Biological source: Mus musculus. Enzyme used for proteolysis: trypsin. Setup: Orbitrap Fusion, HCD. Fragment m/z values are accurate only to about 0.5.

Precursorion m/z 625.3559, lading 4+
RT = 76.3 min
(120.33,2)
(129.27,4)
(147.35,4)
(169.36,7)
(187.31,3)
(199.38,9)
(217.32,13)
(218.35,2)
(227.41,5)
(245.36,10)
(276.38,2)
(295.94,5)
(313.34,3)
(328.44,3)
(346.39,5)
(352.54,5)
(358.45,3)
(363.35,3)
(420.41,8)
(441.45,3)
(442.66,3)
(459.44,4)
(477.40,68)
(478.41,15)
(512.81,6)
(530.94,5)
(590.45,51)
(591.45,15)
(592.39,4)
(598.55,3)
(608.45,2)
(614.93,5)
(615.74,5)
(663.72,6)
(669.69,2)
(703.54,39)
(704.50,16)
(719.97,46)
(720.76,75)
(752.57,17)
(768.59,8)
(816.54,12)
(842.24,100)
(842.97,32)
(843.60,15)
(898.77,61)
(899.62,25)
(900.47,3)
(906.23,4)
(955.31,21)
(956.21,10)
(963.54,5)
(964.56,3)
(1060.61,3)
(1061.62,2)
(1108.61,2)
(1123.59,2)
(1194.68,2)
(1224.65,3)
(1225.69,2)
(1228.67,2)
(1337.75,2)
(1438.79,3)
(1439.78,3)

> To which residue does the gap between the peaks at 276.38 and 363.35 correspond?
gap=86.97; residue=serine (S); residue mass=87.03

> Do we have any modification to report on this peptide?
No modifications to list.

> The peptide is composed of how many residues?
23 residues.

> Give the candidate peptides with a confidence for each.
LMTLTKPSREAPLPFILLGGSEK
Posterior probability: 0.99
Alternative assignments: none found

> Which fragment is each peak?
147.35: y1
276.38: y2
363.35: y3
420.41: y4
477.40: y5
590.45: y6
295.94: y6²⁺
703.54: y7
352.54: y7²⁺
816.54: y8
963.54: y9
1060.61: y10
530.94: y10²⁺
906.23: y17²⁺
752.57: y21³⁺
245.36: b2
1228.67: b11
614.93: b11²⁺
663.72: b12²⁺
1438.79: b13
719.97: b13²⁺
842.24: b15²⁺
898.77: b16²⁺
955.31: b17²⁺
129.27: y1-H2O
328.44: b3-H2O
441.45: b4-H2O
217.32: a2
768.59: b14²⁺ or b7-NH3
120.33: immonium F
478.41: y5 M+1
591.45: y6 M+1
704.50: y7 M+1
964.56: y9 M+1
1061.62: y10 M+1
1439.78: b13 M+1

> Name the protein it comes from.
Rap guanine nucleotide exchange factor 2 (Rapgef2, Q8CHG7), residues 385 to 407.